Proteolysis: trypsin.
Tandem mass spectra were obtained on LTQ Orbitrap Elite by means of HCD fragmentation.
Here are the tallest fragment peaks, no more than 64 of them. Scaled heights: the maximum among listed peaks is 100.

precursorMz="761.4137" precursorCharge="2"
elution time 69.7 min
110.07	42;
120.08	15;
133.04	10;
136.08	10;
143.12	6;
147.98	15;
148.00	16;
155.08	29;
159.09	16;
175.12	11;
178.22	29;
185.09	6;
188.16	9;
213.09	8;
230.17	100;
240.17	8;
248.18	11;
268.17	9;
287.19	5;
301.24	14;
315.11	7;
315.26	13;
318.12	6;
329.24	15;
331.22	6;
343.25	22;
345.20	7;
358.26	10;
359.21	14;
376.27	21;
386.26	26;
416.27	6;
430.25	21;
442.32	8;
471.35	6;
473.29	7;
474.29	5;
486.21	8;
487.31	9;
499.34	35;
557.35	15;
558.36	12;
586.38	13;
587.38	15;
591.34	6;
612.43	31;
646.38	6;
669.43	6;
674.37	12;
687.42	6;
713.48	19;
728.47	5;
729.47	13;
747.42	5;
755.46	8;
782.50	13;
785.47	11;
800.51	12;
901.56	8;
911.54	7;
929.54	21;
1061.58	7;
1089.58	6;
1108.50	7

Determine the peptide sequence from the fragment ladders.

Precursor (2+) at m/z 761.4137: neutral mass 1520.813 Da.

b ladder, read from the N-terminal end, beginning with a proton (1.007):
b1 287.19: +286.18 = G with the terminal +229.16
b2 386.26: +99.07 = V
b3 499.34: +113.08 = L/I
b4 612.43: +113.09 = L/I
b5 713.48: +101.05 = T
b6 800.51: +87.03 = S
b7 929.54: +129.03 = E
b8 1089.58: +160.04 = C(+57.02)
Beyond the last b ion, up to the whole peptide (MH+, less water): 414.23 = a gap that this step does not resolve

Reading, N- to C-terminus: (tmt)-GVLLTSEC(cam)[414.23 Da] (unresolved stretches are given as masses). L = Leu or Ile.

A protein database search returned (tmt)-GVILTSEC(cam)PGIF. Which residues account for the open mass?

PGIF accounts for the 414.23 gap (calc. 414.227).
Calculated mass 1520.811 Da; observed 1520.813 Da.

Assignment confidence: 99%
Peaks accounted for: F immonium = 120.08, C(cam) immonium = 133.04, whole tag = 230.17, int(PGI) = 268.17, b1 = 287.19, int(C(cam)PG) = 315.11, a2 = 358.26, b2 = 386.26, a3 = 471.35, b3 = 499.34, b4 = 612.43, b5 = 713.48, b6-H2O = 782.50, b6 = 800.51, b7-H2O = 911.54, b7 = 929.54, a8 = 1061.58, b8 = 1089.58